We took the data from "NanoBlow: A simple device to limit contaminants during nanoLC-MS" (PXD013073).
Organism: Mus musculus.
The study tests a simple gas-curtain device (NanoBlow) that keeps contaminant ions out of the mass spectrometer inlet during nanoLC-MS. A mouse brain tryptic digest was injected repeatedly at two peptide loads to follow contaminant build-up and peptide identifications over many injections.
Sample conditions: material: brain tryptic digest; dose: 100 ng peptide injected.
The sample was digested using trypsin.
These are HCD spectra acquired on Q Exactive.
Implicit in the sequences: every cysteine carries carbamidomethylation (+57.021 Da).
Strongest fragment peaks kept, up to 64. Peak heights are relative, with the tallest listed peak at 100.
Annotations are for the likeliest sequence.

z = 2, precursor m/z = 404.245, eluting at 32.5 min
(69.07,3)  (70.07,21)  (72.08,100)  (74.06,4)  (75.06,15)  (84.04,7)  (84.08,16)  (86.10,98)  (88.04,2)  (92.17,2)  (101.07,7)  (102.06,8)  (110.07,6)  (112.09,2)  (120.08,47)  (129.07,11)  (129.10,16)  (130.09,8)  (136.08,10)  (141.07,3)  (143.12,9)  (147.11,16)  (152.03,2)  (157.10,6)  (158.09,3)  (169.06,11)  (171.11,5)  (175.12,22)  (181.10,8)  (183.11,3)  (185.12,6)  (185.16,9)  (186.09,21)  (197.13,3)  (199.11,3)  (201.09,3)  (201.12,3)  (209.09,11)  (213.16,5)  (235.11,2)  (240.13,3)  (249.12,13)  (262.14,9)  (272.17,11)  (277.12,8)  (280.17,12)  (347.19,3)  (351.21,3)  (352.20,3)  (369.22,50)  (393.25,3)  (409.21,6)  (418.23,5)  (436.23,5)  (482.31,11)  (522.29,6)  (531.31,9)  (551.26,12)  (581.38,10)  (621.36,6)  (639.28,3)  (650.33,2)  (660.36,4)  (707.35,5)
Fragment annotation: 175.12 [y1], 272.17 [y2], 369.22 [y3], 482.31 [y4], 581.38 [y5], 158.09 [y1-NH3], 351.21 [y3-H2O], 352.20 [y3-NH3], 209.09 [b2-H2O], 102.06 [a1], 199.11 [a2], 185.16 [internal VL-CO], 197.13 [internal PV], 213.16 [internal VL], 70.07 [imm P], 72.08 [imm V], 84.04 [imm E-H2O], 86.10 [imm L/I], 112.09 [imm R-NH3]
Potential peptides:
1. EPVLPPR | 99%
Bonds covered: 5 of 6 | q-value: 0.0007 | Species: Mus musculus | Neutral mass: 806.475 Da | Order not shown by the fragments: E1-P2